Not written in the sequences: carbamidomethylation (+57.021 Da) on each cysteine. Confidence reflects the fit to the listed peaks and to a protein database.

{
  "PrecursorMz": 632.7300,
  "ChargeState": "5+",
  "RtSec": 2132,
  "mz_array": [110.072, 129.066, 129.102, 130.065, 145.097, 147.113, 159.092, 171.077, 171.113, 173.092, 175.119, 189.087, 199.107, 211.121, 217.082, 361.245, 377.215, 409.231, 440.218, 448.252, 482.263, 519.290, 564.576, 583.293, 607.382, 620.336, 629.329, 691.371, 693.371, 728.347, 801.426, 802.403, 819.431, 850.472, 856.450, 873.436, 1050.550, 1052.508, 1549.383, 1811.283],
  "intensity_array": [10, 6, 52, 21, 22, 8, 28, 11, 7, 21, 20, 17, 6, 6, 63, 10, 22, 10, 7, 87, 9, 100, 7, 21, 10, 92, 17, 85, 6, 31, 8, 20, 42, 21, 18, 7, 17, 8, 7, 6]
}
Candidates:
* ARPQSGMKPLTEGMRKN(deam)GTWLQATAATTR [0.75]
* ARPQSGMKPLTEGMRKNGTWLQATAATTR with an M+1 precursor [0.10]
A deamidated peptide is hard to tell from a heavier isotope of the unmodified one.
From protein: Diphthine methyltransferase (DPH7, Q9BTV6)
Organism: Homo sapiens
Peak identities, taking the likeliest candidate:
145.097	internal AT-CO
159.092	immonium W
173.092	internal AT
175.119	y1
211.121	b2-NH3
377.215	y3
448.252	y4
519.290	y5
620.336	y6
629.329	p-NH3^5
691.371	y7
728.347	b7
801.426	y8-H2O
802.403	y8-NH3
819.431	y8
856.450	b8

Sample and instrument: Sample source (organism): Homo sapiens. Fragmented using HCD.